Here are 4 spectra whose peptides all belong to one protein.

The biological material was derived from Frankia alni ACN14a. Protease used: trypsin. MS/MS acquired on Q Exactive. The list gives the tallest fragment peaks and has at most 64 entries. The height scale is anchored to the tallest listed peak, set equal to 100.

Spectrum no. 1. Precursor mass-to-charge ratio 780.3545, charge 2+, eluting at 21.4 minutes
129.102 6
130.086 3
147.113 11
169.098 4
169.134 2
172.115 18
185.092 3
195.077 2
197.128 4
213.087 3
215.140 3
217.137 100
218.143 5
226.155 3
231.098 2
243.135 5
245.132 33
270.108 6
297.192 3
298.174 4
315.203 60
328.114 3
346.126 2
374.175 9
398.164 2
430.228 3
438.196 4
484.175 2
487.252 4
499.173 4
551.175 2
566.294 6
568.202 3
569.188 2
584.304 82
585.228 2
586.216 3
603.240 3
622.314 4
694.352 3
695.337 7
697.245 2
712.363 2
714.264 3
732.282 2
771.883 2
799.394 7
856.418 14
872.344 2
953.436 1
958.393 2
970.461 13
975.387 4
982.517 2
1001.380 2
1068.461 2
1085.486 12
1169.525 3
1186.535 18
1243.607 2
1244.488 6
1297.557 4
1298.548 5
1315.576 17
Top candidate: MIETDNGSQPGDPAK, secure
Identified fragments:
- 217.137: a_2
- 584.304: y_6
- 315.203: y_3
- 245.132: b_2
- 1186.535: y_12
- 1315.576: y_13
- 856.418: y_9
- 970.461: y_10
- 1085.486: y_11
- 147.113: y_1
- 374.175: b_3
- 799.394: y_8
- 695.337: y_7-NH3
- 270.108: internal PGD
- 566.294: y_6-H2O
- 129.102: y_1-H2O
- 243.135: internal IE
- 1298.548: y_13-NH3
- 1297.557: y_13-H2O
- 487.252: y_5
- 298.174: y_3-NH3
- 438.196: internal PGDPA
- 169.098: internal PA
- 328.114: internal ETD-H2O
- 130.086: y_1-NH3
- 694.352: y_7-H2O
- 213.087: internal DP
- 430.228: y_4
- 215.140: internal IE-CO
- 185.092: internal DP-CO
- 297.192: y_3-H2O
- 712.363: y_7
- 231.098: internal ET
- 1068.461: y_11-NH3
- 958.393: b_9-H2O
- 346.126: internal ETD
- 953.436: y_10-NH3

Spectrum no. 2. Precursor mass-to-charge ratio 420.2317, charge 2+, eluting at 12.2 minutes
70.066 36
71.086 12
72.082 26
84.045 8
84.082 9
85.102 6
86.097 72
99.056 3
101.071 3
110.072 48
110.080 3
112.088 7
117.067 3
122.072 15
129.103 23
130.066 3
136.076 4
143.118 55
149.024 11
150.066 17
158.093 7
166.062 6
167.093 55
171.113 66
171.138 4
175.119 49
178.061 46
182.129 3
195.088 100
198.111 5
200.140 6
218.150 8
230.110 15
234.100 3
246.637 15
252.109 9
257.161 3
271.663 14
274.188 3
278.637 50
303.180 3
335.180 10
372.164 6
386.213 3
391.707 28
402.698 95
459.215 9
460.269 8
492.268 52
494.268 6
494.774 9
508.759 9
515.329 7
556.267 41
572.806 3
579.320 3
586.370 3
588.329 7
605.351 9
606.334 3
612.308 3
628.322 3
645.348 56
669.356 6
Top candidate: AVLPHM[Oxidation]R, secure
Identified fragments:
- 86.097: imm L/I
- 171.113: b_2
- 143.118: a_2
- 492.268: y_4-CH4SO
- 278.637: y_4++
- 175.119: y_1
- 110.072: imm H
- 556.267: y_4
- 70.066: imm P
- 72.082: imm V
- 246.637: y_4-CH4SO++
- 335.180: y_5++
- 605.351: y_5-CH4SO
- 459.215: y_3
- 158.093: y_1-NH3
- 112.088: imm R-NH3
- 669.356: y_5
- 303.180: y_5-CH4SO++
Another precursor seems to contribute: GHGQWVR (2+, m/z 420.22): b_2 195.088, b_3 252.109, y_2 274.188, y_3 460.269, y_4 588.329, y_5 645.348

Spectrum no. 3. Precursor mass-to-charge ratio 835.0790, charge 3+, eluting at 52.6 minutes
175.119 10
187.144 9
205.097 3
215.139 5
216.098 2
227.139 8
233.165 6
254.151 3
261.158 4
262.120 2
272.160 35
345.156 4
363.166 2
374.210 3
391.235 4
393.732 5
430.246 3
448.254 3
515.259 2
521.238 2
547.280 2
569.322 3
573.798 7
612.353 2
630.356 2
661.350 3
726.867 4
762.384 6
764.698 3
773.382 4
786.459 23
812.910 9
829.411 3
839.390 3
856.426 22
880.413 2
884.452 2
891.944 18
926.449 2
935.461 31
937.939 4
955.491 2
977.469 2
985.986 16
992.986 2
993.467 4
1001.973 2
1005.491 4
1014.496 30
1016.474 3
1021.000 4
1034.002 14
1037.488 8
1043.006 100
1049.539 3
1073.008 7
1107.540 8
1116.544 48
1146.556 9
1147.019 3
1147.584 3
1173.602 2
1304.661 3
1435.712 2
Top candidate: TGLFGGTSASTAMSVYADTVGPTRR, secure
Identified fragments:
- 1043.006: y_21++
- 1116.544: y_22++
- 272.160: b_3
- 935.461: y_18++
- 1014.496: y_20++
- 786.459: y_7
- 856.426: y_16++
- 891.944: y_17++
- 985.986: y_19++
- 1034.002: y_21-H2O++
- 175.119: y_1
- 812.910: y_15++
- 1107.540: y_22-H2O++
- 233.165: internal LF-CO
- 762.384: y_14++
- 393.732: y_7++
- 1005.491: y_20-H2O++
- 261.158: internal LF
- 726.867: y_13++
- 1304.661: y_12-NH3
- 569.322: y_5-NH3
- 205.097: internal FG
- 829.411: p-NH3+++
- 254.151: b_3-H2O
- 661.350: y_12++
- 363.166: internal FGGT
- 926.449: y_18-H2O++
- 884.452: y_8-NH3
- 955.491: y_9-NH3
- 1435.712: y_13-NH3
- 262.120: internal FGG
- 216.098: internal GGT
- 977.469: y_19-NH3++
- 515.259: b_6-H2O

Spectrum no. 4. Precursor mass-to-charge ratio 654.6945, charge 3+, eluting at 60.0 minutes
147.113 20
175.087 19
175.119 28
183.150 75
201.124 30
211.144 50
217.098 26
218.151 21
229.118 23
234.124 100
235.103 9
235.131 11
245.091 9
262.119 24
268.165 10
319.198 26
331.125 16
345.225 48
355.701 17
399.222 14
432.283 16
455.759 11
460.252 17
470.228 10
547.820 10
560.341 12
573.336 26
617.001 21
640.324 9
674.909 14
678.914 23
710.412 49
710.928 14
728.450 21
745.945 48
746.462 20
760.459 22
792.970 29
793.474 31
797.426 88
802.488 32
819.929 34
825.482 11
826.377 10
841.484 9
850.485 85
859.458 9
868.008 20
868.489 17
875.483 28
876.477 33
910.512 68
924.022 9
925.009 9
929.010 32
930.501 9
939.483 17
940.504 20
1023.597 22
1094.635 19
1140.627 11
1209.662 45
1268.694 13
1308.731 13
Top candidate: LPLGSDAVDAIISHLDGLR, secure
Identified fragments:
- 797.426: y_7
- 183.150: a_2
- 910.512: y_8
- 211.144: b_2
- 345.225: y_3
- 1209.662: y_11
- 819.929: y_16++
- 876.477: y_17++
- 175.119: y_1
- 573.336: y_5
- 1023.597: y_9
- 617.001: y_18+++
- 1094.635: y_10
- 460.252: y_4
- 939.483: b_10
- 355.701: y_6++
- 331.125: internal GSDA
- 399.222: y_7++
- 1308.731: y_12
- 455.759: y_8++
- 268.165: internal PLG
- 547.820: y_10++
- 470.228: internal PLGSD

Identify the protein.
Short-chain oxidoreductase (FRAAL4427, Q0RHF9).

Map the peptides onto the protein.
AVLPHMR (111-117), TGLFGGTSASTAMSVYADTVGPTRR (177-201), MIETDNGSQPGDPAK (202-216), LPLGSDAVDAIISHLDGLR (234-252).

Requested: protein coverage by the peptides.
Coverage by residue: 66 of 269 (25%).